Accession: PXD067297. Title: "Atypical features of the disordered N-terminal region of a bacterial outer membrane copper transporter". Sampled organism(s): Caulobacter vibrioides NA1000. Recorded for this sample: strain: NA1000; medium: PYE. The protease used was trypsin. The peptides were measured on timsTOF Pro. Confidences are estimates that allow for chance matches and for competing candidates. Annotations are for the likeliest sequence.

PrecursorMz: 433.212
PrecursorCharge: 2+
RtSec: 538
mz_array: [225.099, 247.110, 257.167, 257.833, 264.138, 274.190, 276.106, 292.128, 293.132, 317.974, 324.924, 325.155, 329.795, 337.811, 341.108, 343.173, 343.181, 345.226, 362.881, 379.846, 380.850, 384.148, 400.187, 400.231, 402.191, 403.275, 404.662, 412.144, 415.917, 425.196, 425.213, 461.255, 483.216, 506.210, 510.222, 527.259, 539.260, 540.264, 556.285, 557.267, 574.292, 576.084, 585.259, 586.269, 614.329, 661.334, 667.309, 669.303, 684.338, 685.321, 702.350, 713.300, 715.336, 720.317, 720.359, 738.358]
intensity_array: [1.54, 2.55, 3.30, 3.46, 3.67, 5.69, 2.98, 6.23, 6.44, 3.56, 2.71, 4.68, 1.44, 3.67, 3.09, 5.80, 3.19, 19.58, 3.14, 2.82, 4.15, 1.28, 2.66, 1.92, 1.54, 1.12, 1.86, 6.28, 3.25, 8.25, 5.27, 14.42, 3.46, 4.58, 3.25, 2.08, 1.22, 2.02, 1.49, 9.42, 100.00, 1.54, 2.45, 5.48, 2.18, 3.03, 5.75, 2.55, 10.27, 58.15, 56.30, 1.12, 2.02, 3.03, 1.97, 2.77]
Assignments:
- y2+, 274.190
- b2+, 292.128
- y3+, 345.226
- y5-H2O+, 556.285
- y5-NH3+, 557.267
- y5+, 574.292
- y6-H2O+, 684.338
- y6-NH3+, 685.321
- y6+, 702.350
Top hit: YQNDAVR
How sure: fairly confident
Molecular formula: C36H56N12O13; Intensity explained: 62%; Bonds covered: 4 of 6; Protein: DEAD-box RNA helicase-like protein (CCNA_01546, A0A0H3C896); Taxon: Caulobacter vibrioides; Observed mass: 864.409 Da; Order not fixed by the main ion series: N3-D4, V6-R7